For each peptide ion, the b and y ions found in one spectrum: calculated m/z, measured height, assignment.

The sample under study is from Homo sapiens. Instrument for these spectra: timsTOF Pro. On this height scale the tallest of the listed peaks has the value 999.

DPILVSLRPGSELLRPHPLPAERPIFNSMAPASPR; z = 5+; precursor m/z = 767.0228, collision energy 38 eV
	326.171; 603 = b(3)
	359.204; 500 = y(3)
	430.241; 591 = y(4)
	439.255; 408 = b(4)
	527.294; 597 = y(5)
	538.324; 451 = b(5)
	539.261; 761 = y(10)²⁺
	632.848; 999 = b(12)²⁺
	644.329; 426 = y(12)²⁺
	729.371; 603 = y(7)
	870.946; 615 = y(16)²⁺
	927.488; 463 = y(17)²⁺
	930.446; 487 = y(9)
	941.039; 731 = b(17)²⁺
	976.015; 639 = y(18)²⁺
	1046.107; 493 = b(19)²⁺
	1077.515; 408 = y(10)
	1093.070; 457 = y(20)²⁺
	1171.121; 347 = y(21)²⁺
	1194.674; 165 = b(22)²⁺
	1287.651; 353 = y(12)

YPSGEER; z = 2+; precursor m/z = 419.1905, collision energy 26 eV
	304.162; 388 = y(2)
	348.155; 447 = b(3)
	433.204; 304 = y(3)
	490.226; 265 = y(4)
	577.258; 999 = y(5)
	674.310; 391 = y(6)

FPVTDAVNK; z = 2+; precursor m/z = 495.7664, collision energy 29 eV
	431.261; 680 = y(4)
	560.271; 139 = b(5)
	631.309; 264 = b(6)
	647.336; 999 = y(6)
	730.377; 347 = b(7)
	746.404; 978 = y(7)
	843.457; 326 = y(8)

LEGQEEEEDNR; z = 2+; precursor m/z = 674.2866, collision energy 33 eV
	243.134; 692 = b(2)
	289.162; 837 = y(2)
	404.189; 999 = y(3)
	428.214; 939 = b(4)
	533.231; 427 = y(4)
	662.274; 760 = y(5)
	686.299; 580 = b(6)
	791.317; 632 = y(6)
	920.359; 888 = y(7)
	1048.418; 572 = y(8)
	1105.439; 914 = y(9)
	1234.482; 751 = y(10)

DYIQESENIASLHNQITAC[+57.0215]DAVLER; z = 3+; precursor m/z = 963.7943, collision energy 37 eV
	279.098; 916 = b(2)
	304.162; 653 = y(2)
	392.182; 628 = b(3)
	520.240; 512 = b(4)
	587.351; 371 = y(5)
	649.283; 468 = b(5)
	695.343; 525 = y(12)²⁺
	702.378; 711 = y(6)
	763.873; 596 = y(13)²⁺
	820.415; 634 = y(14)²⁺
	862.409; 461 = y(7)
	863.931; 666 = y(15)²⁺
	871.903; 506 = b(15)²⁺
	899.449; 628 = y(16)²⁺
	928.445; 621 = b(16)²⁺
	933.446; 352 = y(8)
	955.991; 551 = y(17)²⁺
	978.969; 557 = b(17)²⁺
	979.400; 474 = b(8)
	1013.013; 647 = y(18)²⁺
	1034.494; 781 = y(9)
	1077.534; 314 = y(19)²⁺
	1092.484; 839 = b(9)
	1121.050; 973 = y(20)²⁺
	1163.521; 448 = b(10)
	1185.571; 730 = y(21)²⁺
	1249.601; 583 = y(22)²⁺
	1250.554; 999 = b(11)
	1275.636; 403 = y(11)

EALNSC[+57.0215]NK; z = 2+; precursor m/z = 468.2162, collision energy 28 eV
	261.156; 336 = y(2)
	314.171; 355 = b(3)
	421.186; 557 = y(3)
	508.218; 403 = y(4)
	622.261; 999 = y(5)
	735.345; 351 = y(6)
	806.383; 221 = y(7)

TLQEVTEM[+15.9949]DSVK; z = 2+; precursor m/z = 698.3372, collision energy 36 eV
	571.309; 999 = b(5)
	595.276; 168 = y(5)
	724.318; 949 = y(6)
	825.366; 588 = y(7)
	924.434; 730 = y(8)
	1053.477; 814 = y(9)
	1181.535; 630 = y(10)

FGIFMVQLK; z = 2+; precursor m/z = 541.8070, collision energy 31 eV
	260.197; 591 = y(2)
	318.181; 999 = b(3)
	487.324; 865 = y(4)
	618.364; 688 = y(5)
	765.433; 518 = y(6)
	878.517; 463 = y(7)
	935.538; 871 = y(8)

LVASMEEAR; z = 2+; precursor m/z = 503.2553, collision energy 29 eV
	213.160; 78 = b(2)
	246.156; 55 = y(2)
	284.197; 130 = b(3)
	375.199; 90 = y(3)
	502.269; 62 = b(5)
	504.241; 152 = y(4)
	635.282; 292 = y(5)
	722.314; 518 = y(6)
	793.351; 999 = y(7)
	831.392; 45 = b(8)
	892.419; 236 = y(8)

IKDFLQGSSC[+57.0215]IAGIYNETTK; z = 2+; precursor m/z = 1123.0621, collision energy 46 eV
	349.208; 835 = y(3)
	357.213; 414 = b(3)
	478.251; 999 = y(4)
	592.294; 312 = y(5)
	617.366; 398 = b(5)
	745.424; 367 = b(6)
	755.357; 148 = y(6)
	996.500; 570 = y(9)
	1109.584; 382 = y(10)
	1356.646; 562 = y(12)

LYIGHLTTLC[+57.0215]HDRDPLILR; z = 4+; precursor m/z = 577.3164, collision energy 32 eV
	450.253; 484 = b(8)²⁺
	514.371; 308 = y(4)
	567.823; 462 = y(9)²⁺
	611.424; 999 = y(5)
	647.838; 405 = y(10)²⁺
	697.403; 418 = b(6)
	704.380; 726 = y(11)²⁺
	726.451; 400 = y(6)
	754.904; 449 = y(12)²⁺
	805.428; 779 = y(13)²⁺
	861.970; 163 = y(14)²⁺
	882.552; 414 = y(7)
	953.486; 330 = b(16)²⁺
	959.010; 370 = y(16)²⁺

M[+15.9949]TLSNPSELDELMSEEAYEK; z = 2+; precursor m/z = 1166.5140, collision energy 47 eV
	276.155; 583 = y(2)
	362.174; 982 = b(3)
	439.219; 941 = y(3)
	449.206; 999 = b(4)
	563.249; 691 = b(5)
	639.298; 558 = y(5)
	855.373; 591 = y(7)
	876.377; 674 = b(8)
	986.414; 208 = y(8)
	1104.488; 400 = b(10)
	1477.655; 383 = b(13)

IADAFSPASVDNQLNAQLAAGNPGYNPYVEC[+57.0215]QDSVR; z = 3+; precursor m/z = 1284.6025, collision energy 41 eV
	518.261; 726 = b(5)
	604.305; 664 = y(5)
	605.293; 828 = b(6)
	626.785; 219 = y(10)²⁺
	764.336; 578 = y(6)
	765.338; 585 = y(12)²⁺
	773.383; 804 = b(8)
	842.375; 913 = y(14)²⁺
	860.415; 359 = b(9)
	893.378; 578 = y(7)
	899.397; 999 = y(15)²⁺
	927.907; 570 = y(16)²⁺
	959.483; 742 = b(10)
	963.426; 742 = y(17)²⁺
	992.447; 297 = y(8)
	998.945; 812 = y(18)²⁺
	1055.487; 507 = y(19)²⁺
	1119.516; 562 = y(20)²⁺
	1212.056; 710 = y(22)²⁺
	1252.563; 500 = y(10)
	1366.606; 468 = y(11)
	1389.649; 562 = y(25)²⁺
	1429.696; 421 = b(14)